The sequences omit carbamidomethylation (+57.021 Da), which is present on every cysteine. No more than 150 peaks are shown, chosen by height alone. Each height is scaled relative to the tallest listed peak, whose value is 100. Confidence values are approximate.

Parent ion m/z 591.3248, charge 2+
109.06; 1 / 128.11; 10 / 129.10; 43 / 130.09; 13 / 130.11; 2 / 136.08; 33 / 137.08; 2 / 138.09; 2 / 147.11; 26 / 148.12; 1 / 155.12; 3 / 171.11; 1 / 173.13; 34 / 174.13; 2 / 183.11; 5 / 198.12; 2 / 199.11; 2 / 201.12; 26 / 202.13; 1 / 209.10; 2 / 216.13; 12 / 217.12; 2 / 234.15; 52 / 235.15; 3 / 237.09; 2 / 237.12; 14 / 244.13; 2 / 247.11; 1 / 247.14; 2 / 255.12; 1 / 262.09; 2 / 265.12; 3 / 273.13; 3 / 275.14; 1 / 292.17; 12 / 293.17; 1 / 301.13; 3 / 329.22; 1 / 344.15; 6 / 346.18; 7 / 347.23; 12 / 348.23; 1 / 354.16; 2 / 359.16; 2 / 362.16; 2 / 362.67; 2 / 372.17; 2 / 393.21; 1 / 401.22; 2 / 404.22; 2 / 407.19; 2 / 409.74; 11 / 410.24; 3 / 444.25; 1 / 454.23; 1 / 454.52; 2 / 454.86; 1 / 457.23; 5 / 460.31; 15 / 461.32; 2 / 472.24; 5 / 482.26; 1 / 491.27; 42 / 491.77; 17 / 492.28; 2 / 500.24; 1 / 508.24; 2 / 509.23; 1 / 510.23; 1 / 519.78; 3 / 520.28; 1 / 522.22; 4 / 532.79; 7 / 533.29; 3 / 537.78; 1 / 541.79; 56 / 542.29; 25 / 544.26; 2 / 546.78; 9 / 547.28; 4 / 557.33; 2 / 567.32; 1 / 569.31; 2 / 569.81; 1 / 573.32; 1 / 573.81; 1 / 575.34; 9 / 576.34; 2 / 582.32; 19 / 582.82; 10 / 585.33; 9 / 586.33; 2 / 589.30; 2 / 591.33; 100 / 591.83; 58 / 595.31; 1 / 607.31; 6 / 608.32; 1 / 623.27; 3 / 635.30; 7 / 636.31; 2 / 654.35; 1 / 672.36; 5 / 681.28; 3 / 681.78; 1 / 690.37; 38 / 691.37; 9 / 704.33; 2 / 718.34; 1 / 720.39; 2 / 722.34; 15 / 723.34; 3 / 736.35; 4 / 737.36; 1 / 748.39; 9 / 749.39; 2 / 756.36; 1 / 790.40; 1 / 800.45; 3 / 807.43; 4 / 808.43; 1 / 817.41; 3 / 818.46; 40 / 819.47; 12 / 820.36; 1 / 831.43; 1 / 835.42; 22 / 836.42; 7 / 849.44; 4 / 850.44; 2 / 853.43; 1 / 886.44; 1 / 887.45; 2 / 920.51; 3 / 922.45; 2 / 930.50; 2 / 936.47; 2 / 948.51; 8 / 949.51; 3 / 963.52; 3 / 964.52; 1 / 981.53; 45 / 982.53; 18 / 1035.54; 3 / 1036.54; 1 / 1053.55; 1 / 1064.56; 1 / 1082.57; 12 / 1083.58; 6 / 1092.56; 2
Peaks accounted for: 147.11: y1, 234.15: y2, 347.23: y3, 460.31: y4, 575.34: y5, 690.37: y6, 818.46: y7, 409.74: y7^2, 981.53: y8, 491.27: y8^2, 1082.57: y9, 541.79: y9^2, 201.12: b2, 492.28: b4, 607.31: b5, 722.34: b6, 835.42: b7, 948.51: b8, 1035.54: b9, 129.10: y1-H2O, 130.09: y1-NH3, 216.13: y2-H2O, 217.12: y2-NH3, 329.22: y3-H2O, 557.33: y5-H2O, 672.36: y6-H2O, 800.45: y7-H2O, 401.22: y7-NH3^2, 963.52: y8-H2O, 482.26: y8-H2O^2, 1064.56: y9-H2O, 532.79: y9-H2O^2, 183.11: b2-H2O, 346.18: b3-H2O, 589.30: b5-H2O, 704.33: b6-H2O, 817.41: b7-H2O, 930.50: b8-H2O, 173.13: a2, 807.43: a7, 920.51: a8, 582.32: parent-H2O^2, 591.33: parent^2, 237.12: int(TY-CO), 244.13: int(KD), 247.11: int(TY-H2O), 265.12: int(TY), 292.17: int(YK), 344.15: int(DDI), 359.16: int(KDD), 393.21: int(TYK), 407.19: int(YKD), 457.23: int(DDIL), 472.24: int(KDDI), 508.24: int(TYKD), 522.22: int(YKDD), 136.08: Y immonium, 130.11: y1-H2O iso1, 137.08: Y immonium iso1, 148.12: y1 iso1, 174.13: a2 iso1, 202.13: b2 iso1, 235.15: y2 iso1, 293.17: int(YK) iso1, 348.23: y3 iso1, 410.24: y7^2 iso1, 461.32: y4 iso1, 491.77: y8^2 iso1, 533.29: y9-H2O^2 iso1, 542.29: y9^2 iso1, 576.34: y5 iso1, 582.82: parent-H2O^2 iso1, 591.83: parent^2 iso1, 608.32: b5 iso1, 691.37: y6 iso1, 723.34: b6 iso1, 808.43: a7 iso1, 819.47: y7 iso1, 836.42: b7 iso1, 949.51: b8 iso1, 964.52: y8-H2O iso1, 982.53: y8 iso1, 1036.54: b9 iso1, 1083.58: y9 iso1
First choice: VTYKDDILSK
How sure: confident, 99%
Modified residues: none
Elemental formula: C53H88N12O18
Theoretical neutral mass: 1180.6340 Da
Cleavages seen: 9 of 9
Species: Sulfurospirillum multivorans
Measured neutral mass: 1180.635 Da
Order not fixed by the main ion series: none

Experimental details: Species listed for the study: Sulfurospirillum multivorans and Sulfurospirillum cavolei NBRC 109482. Proteolysis: trypsin. MS instrument: Orbitrap Fusion | fragmentation: HCD.